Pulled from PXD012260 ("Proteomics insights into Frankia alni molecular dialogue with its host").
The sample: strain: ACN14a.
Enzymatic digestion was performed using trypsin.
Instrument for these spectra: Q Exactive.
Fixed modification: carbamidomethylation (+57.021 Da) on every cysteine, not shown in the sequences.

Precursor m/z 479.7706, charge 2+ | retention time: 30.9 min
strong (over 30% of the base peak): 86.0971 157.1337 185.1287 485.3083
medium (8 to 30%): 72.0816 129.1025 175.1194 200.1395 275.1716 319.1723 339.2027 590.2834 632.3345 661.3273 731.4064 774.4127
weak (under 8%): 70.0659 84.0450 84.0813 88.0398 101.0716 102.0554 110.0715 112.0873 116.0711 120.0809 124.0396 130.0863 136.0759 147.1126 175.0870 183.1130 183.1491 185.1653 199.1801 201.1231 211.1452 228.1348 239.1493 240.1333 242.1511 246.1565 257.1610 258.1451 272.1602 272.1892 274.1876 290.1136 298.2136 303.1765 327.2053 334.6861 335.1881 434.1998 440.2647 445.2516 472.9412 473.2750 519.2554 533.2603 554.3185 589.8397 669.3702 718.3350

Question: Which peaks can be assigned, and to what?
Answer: 175.1194: y1 | 319.1723: y3 | 434.1998: y4 | 590.2834: y6 | 661.3273: y7 | 774.4127: y8 | 185.1287: b2 | 298.2136: b3 | 157.1337: a2 | 242.1511: int(LAG) | 72.0816: Imm-V | 86.0971: Imm-L/I | 88.0398: Imm-D | 112.0873: Imm-R-17

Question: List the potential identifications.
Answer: AILAGVDGSR
Confidence: near certain
Looks chimeric with: NLVLTDGAR (2+, m/z 479.77): 228.1348: b2 | 246.1565: y2 | 303.1765: y3 | 327.2053: b3 | 519.2554: y5 | 632.3345: y6 | 731.4064: y7